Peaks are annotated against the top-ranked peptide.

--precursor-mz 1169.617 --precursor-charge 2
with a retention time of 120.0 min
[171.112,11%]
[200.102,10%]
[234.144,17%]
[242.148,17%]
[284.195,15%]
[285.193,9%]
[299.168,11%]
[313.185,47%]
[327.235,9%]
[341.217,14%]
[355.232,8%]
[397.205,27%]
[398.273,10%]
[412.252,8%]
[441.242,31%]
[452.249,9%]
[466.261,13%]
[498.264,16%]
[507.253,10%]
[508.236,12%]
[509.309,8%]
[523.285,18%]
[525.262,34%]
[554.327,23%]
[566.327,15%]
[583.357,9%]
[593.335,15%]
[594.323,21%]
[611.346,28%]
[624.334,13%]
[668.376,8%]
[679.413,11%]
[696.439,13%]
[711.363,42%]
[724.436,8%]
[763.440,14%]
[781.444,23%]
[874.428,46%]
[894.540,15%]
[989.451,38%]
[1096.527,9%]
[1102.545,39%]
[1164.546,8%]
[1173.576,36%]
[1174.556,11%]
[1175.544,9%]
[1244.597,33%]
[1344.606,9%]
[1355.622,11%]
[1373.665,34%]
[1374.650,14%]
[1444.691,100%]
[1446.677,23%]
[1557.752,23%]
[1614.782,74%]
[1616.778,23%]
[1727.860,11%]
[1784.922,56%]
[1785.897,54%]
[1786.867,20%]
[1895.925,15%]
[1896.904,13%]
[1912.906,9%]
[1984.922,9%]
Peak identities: b2 (171.112), int(AQ) (200.102), y2 (234.144), int(GIA) (242.148), b3 (284.195), int(QGL) (299.168), int(GIAA) (313.185), a4 (327.235), int(GLGI) (341.217), b4 (355.232), y3 (397.205), y4-H2O (507.253), y4-NH3 (508.236), y4 (525.262), b6 (554.327), a7 (583.357), b7-H2O (593.335), b7-NH3 (594.323), b7 (611.346), y5 (624.334), a8 (696.439), y6 (711.363), b8 (724.436), b9-H2O (763.440), b9 (781.444), y7 (874.428), b10 (894.540), y8 (989.451), y9 (1102.545), y10 (1173.576), y11 (1244.597), y12-H2O (1355.622), y12 (1373.665), y13 (1444.691), y14 (1557.752), y15 (1614.782), y16 (1727.860), y17 (1784.922), y18-NH3 (1895.925)
Best candidate: IGIAAQGLGIAEAALDYSVQYSK
ID confidence: 0.99
Molecular formula: C105H168N26O34; Theoretical neutral mass: 2337.2216 Da; Intensity explained: 73%; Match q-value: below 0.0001; Source protein: Short chain acyl-CoA dehydrogenase (BATR1942_10380, A0ABN3ZBW4); Organism: Bacillus atrophaeus; Precursor neutral mass: 2337.219 Da; Residues whose order the peaks leave open: I1-G2, A5-Q6, S22-K23

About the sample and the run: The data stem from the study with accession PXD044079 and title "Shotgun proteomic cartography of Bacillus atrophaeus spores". Organism of origin: Bacillus atrophaeus ATCC 9372. The sample: strain: ATCC 9372; material: spores; extract: SDS-PAGE single band, trypsin digest. Peptides were produced with trypsin as the protease. The instrument used was Q Exactive HF.